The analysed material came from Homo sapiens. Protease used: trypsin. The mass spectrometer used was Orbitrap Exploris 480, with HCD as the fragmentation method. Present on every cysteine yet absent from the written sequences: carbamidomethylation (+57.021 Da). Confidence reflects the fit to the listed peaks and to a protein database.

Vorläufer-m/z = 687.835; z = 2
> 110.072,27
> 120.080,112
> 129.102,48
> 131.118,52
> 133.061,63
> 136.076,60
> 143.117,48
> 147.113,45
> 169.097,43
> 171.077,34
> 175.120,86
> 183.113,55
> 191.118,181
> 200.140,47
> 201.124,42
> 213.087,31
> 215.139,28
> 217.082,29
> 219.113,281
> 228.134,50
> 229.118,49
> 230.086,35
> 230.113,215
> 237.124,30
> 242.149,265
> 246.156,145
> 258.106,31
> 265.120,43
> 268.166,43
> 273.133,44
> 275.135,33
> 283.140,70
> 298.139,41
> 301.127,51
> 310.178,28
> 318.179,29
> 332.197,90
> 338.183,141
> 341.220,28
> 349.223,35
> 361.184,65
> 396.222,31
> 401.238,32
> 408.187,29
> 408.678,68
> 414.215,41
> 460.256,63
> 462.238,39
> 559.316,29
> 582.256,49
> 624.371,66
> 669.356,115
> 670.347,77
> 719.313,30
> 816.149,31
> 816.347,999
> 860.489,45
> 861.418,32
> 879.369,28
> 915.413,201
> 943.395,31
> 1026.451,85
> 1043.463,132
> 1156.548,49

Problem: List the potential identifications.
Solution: AFIQVPQDDDAR (confidence 0.99)

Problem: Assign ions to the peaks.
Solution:
175.120,y1
246.156,y2
361.184,y3
816.347,y7
408.678,y7 2+
915.413,y8
1043.463,y9
1156.548,y10
219.113,b2
332.197,b3
460.256,b4
559.316,b5
1026.451,y9-NH3
191.118,a2
200.140,QV-CO internal
228.134,QV internal
242.149,IQ internal
341.220,IQV internal
120.080,Imm-F

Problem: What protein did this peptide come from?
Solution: Staphylococcal nuclease domain-containing protein 1 (SND1, Q7KZF4), residues 799 to 810.

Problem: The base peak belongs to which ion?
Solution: The peak at m/z 816.347 comes from y7, that is, the last 7 residues (PQDDDAR), charge 1+.

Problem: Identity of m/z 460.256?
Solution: Identity of m/z 460.256: b4 - the first 4 residues (AFIQ), charge 1+.

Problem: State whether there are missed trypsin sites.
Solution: Missed cleavages: none.